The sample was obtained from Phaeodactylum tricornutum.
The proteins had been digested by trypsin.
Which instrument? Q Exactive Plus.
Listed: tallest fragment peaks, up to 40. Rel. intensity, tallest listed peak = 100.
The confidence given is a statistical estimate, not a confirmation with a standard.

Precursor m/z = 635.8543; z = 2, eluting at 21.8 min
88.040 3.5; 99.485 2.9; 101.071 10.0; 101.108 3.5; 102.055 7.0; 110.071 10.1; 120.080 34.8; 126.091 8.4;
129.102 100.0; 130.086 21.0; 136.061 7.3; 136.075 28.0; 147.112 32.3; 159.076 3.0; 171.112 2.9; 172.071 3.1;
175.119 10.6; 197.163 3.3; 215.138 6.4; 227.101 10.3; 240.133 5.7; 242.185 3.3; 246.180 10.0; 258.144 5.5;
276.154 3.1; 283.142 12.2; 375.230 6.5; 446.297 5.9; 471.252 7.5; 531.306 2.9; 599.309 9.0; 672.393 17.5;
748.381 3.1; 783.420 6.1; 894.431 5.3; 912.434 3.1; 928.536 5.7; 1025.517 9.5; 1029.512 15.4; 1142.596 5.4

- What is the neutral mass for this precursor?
  Subtract 1.00728 from the m/z and multiply the result by 2: 1269.694 Da.

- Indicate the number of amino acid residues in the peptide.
  Number of residues: 11.

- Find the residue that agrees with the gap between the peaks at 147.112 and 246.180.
  For a gap of 99.068, the match is valine (V), with residue mass 99.068.

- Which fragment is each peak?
  y1 = 147.112, y2 = 246.180, y4 = 446.297, y6 = 672.393, y9 = 1029.512, y10 = 1142.596, b2 = 242.185, b4 = 471.252, b5 = 599.309, b8 = 912.434, b9 = 1025.517, y1-H2O = 129.102, y1-NH3 = 130.086, y7-NH3 = 783.420, b8-H2O = 894.431, a1 = 101.108, imm(D) = 88.040, imm(Q) = 101.071, imm(E) = 102.055

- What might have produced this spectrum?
  KLNDQPESLVK
Confidence: very high, 99%
Runners-up: n/a

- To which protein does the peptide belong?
  Uncharacterized protein (PHATRDRAFT_45541, B7FY15), residues 193 to 203.